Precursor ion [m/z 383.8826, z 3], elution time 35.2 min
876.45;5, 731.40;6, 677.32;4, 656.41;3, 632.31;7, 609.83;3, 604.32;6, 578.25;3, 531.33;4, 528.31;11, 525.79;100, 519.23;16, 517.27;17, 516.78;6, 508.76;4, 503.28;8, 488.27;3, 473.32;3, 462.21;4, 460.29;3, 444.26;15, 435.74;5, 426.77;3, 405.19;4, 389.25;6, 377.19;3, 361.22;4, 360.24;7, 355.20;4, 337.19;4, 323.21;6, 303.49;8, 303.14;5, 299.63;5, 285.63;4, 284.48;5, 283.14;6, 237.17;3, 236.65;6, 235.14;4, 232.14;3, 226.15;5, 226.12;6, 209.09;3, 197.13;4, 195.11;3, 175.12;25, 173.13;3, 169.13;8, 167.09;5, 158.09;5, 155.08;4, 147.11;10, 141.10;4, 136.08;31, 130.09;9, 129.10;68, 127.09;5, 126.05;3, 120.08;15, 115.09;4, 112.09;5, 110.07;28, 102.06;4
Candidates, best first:
- VYREELK[+57.0215]R - 90%
Modifications: carbamidomethylation on K7 | Calculated monoisotopic mass: 1148.6302 Da | Mass error: -3.7 ppm | Intensity explained: 42% | Bond coverage: 6 of 7 | Protein: Annexin A1 (ANXA1, P04083) | Protein's organism: Homo sapiens | Neutral mass: 1148.626 Da | Residues whose order the peaks leave open: none
Peak annotations: y1 175.12 | y2 360.24 | y3 473.32 | y3 2+ 237.17 | y5 731.40 | y6 2+ 444.26 | y7 2+ 525.79 | b5 677.32 | b7 2+ 488.27 | y1-NH3 158.09 | y6-NH3 2+ 435.74 | y7-H2O 2+ 516.78 | y7-NH3 2+ 517.27 | a2 235.14 | E immonium 102.06 | R-NH3 immonium 112.09 | Y immonium 136.08

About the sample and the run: The study's record names Mycobacterium tuberculosis and Homo sapiens. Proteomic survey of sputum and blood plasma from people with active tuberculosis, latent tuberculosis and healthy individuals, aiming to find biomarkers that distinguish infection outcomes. Sample details: extract: FASP tryptic digest. The protein sample was treated with trypsin for digestion. Instrument and fragmentation method: Q Exactive, HCD.